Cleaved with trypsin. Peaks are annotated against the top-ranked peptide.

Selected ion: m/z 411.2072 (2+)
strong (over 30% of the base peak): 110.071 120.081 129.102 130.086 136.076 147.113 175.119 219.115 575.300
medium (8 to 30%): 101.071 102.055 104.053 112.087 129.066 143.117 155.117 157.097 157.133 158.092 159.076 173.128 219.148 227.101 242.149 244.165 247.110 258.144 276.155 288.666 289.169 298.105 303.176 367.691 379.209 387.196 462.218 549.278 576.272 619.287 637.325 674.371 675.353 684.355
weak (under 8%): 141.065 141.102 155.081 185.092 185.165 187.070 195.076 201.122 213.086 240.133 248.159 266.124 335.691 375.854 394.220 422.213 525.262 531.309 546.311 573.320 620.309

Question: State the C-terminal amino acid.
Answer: K, lysine.

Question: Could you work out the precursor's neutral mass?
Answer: 820.400 Da. Working: subtract the proton mass 1.00728 from the m/z, then multiply by 2.

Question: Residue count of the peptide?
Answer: 7 amino acid residues.

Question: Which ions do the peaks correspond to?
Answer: y1 = 147.113, y2 = 276.155, y4 = 462.218, y5 = 575.300, y6 = 674.371, b2 = 247.110, y1-H2O = 129.102, y1-NH3 = 130.086, y2-H2O = 258.144, a2 = 219.115, prec-CH4SO²⁺ = 379.209, immonium E = 102.055, immonium M = 104.053

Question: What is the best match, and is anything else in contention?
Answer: M(ox)VIGEEK
Estimated confidence: confident

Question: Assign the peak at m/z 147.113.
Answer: That's y1 at m/z 147.113, in other words the last residue (K), charge 1+.

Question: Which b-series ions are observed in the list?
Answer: b2.